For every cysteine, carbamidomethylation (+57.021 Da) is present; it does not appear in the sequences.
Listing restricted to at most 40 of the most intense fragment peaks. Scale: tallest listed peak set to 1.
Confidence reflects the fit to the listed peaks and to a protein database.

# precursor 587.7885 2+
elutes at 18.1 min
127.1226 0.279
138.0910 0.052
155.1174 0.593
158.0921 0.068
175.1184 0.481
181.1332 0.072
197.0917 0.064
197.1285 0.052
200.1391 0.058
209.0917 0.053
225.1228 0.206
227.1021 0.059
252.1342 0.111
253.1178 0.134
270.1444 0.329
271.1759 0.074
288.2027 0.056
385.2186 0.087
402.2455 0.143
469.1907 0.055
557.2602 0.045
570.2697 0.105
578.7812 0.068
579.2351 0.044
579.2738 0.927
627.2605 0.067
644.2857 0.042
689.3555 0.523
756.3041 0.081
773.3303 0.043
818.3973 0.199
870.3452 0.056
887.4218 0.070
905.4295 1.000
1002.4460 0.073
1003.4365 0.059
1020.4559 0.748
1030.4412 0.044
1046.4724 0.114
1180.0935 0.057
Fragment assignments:
175.1184 → y1
288.2027 → y2
402.2455 → y3
689.3555 → y6
818.3973 → y7
905.4295 → y8
1020.4559 → y9
155.1174 → b1
270.1444 → b2
644.2857 → b6
773.3303 → b7
158.0921 → y1-NH3
271.1759 → y2-NH3
385.2186 → y3-NH3
887.4218 → y8-H2O
1002.4460 → y9-H2O
1003.4365 → y9-NH3
252.1342 → b2-H2O
253.1178 → b2-NH3
469.1907 → b4-NH3
627.2605 → b6-NH3
756.3041 → b7-NH3
870.3452 → b8-NH3
127.1226 → a1
578.7812 → p-H2O++
579.2738 → p-NH3++
Candidates, best first: {"[+26.0157]-KDSETGENIR": "90%"}
PTMs: an acetaldehyde adduct on the N-terminus
Monoisotopic mass: 1173.5626 Da
Error: -0.1 ppm
Bonds covered: 8 of 9
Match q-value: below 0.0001
Measured neutral mass: 1173.562 Da

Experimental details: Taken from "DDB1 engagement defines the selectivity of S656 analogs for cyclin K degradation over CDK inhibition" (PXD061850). Biological source: Homo sapiens. Sample details: strain: OCI-AML5; material: cells. Digestion: trypsin. Peptides were fragmented with HCD and the spectra were recorded on Q Exactive HF.